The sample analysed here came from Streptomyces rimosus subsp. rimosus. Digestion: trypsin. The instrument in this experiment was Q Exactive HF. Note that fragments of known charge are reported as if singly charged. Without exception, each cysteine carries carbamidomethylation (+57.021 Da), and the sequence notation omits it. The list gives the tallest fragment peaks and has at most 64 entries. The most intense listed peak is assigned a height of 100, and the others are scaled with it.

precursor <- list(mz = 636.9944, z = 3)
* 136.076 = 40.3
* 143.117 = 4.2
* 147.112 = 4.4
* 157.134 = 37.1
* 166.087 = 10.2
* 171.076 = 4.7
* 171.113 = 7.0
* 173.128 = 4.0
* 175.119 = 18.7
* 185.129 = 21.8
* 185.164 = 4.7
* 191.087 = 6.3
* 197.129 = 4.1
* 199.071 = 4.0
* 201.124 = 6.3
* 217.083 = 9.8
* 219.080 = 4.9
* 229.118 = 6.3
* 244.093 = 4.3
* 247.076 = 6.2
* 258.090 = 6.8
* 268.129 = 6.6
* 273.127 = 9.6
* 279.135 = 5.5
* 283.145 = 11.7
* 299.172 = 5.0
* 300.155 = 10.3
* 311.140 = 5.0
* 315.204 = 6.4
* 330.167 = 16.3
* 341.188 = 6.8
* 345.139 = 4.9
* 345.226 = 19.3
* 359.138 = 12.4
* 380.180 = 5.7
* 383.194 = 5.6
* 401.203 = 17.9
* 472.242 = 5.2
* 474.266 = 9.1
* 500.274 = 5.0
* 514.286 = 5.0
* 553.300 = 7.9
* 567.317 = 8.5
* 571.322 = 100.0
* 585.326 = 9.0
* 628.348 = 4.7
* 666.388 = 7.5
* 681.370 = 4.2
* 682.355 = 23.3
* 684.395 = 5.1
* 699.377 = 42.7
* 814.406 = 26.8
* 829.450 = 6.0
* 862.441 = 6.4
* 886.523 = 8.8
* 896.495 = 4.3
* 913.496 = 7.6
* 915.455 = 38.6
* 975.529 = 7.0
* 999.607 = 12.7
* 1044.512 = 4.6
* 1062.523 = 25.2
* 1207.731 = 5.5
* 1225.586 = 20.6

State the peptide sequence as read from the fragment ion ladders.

Neutral mass 1907.961 Da (precursor m/z 636.9944, 3+).

y ions: C-terminus first, starting mass water plus a proton (19.018):
y1 175.119: +156.101 = R
y3 345.226: +170.107 = tentatively A + V, or G + L/I, order unknown
y4 474.266: +129.040 = E
y5 571.322: +97.056 = P
y6 699.377: +128.055 = Q
y7 814.406: +115.029 = D
y8 915.455: +101.049 = T
y9 1062.523: +147.068 = F
y10 1225.586: +163.063 = Y
Delta mass, final y ion to intact peptide (MH+): 683.38 = an unread stretch

Series: b; read from: N-terminus; start: a proton (1.007):
b2 185.129: +184.122 = tentatively A + L/I, order unknown
b4 401.203: +216.074 = tentatively D + T, or E + S, order unknown
b5 514.286: +113.083 = L/I
b6 585.326: +71.040 = A
b7 684.395: +99.069 = V

So far the sequence reads <184.122><216.074>LAVYFTDQPE<170.107>R, with masses in place of the unread parts. L = Leu or Ile.

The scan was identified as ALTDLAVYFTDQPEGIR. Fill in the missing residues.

Gap 184.122 -> AL (184.121)
Gap 216.074 -> TD (216.075)
Gap 170.107 -> GI (170.106)
Peptide mass: 1907.963 Da (calculated).

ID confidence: very high, 99%
Annotated peaks:
  175.12 y(1)+
  345.23 y(3)+
  474.27 y(4)+
  571.32 y(5)+
  699.38 y(6)+
  814.41 y(7)+
  915.46 y(8)+
  1062.52 y(9)+
  1225.59 y(10)+
  185.13 b(2)+
  401.20 b(4)+
  514.29 b(5)+
  585.33 b(6)+
  684.40 b(7)+
  681.37 y(6)-H2O+
  682.36 y(6)-NH3+
  341.19 y(6)-H2O++
  1044.51 y(9)-H2O+
  383.19 b(4)-H2O+
  567.32 b(6)-H2O+
  666.39 b(7)-H2O+
  829.45 b(8)-H2O+
  157.13 a(2)+
  143.12 int(AV-CO)
  171.11 int(AV)
  199.07 int(TD-H2O)
  201.12 int(DL-CO)
  217.08 int(TD)
  229.12 int(DL)
  244.09 int(DQ)
  283.15 int(YF-CO)
  300.16 int(DLA)
  311.14 int(YF)
  330.17 int(LTD)
  345.14 int(TDQ)
  136.08 imm(Y)